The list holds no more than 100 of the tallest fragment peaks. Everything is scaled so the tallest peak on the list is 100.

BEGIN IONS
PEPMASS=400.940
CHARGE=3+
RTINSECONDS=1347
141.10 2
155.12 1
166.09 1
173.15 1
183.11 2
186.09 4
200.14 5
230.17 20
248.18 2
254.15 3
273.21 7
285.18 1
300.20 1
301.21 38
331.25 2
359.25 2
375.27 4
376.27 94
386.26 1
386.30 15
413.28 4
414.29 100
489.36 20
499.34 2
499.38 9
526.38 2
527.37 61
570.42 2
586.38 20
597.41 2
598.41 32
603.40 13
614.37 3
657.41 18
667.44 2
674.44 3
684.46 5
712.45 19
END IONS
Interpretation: [TMT6plex]-ALIANIK[TMT6plex]
Match probability: 99%
Competing matches: none
Mods: a TMT 6/10/11-plex tag on the N-terminus and a TMT 6/10/11-plex tag on K7; Molecular formula: C50[13C]8H103N11[15N]2O13; Theoretical neutral mass: 1199.8007 Da; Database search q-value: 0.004; Protein match: 60S ribosomal protein L6 (CTHT_0009640, G0S0D6); Location: 168-174; Species: Chaetomium thermophilum
Annotation: 186.09 = int(AN), 230.17 = tag ion, 273.21 = a1, 301.21 = b1, 359.25 = y1-NH3, 376.27 = y1, 386.30 = a2, 414.29 = b2, 489.36 = y2, 499.38 = a3, 527.37 = b3, 570.42 = a4, 586.38 = y3-NH3, 598.41 = b4, 603.40 = y3, 657.41 = y4-NH3, 674.44 = y4, 684.46 = a5, 712.45 = b5

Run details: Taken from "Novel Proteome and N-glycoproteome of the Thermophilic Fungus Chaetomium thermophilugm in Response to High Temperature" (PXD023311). In terms of species, the sample is from Thermochaetoides thermophila. Conditions of this sample: strain: CGMCC 3.17990; material: mycelium; medium: CCM medium; time: 3 days growth; temperature: 30, 50 and 55 °C mixed in one TMT set; fraction: 12. Digestion protease: trypsin. The peptide ions were fragmented by HCD; the mass spectrometer was Q Exactive Plus.